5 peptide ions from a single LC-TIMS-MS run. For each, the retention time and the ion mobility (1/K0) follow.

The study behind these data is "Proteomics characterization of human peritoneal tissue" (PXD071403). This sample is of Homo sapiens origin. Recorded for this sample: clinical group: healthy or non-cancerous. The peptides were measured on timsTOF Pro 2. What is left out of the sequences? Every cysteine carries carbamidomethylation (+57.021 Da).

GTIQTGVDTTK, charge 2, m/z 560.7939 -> 1/K0 0.842, RT 10.3 min
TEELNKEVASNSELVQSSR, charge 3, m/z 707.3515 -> 1/K0 0.848, RT 28.2 min
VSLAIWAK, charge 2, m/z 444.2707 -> 1/K0 0.791, RT 25.2 min
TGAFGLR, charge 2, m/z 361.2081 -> 1/K0 0.684, RT 22.7 min
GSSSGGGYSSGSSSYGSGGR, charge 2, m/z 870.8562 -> 1/K0 1.001, RT 7.9 min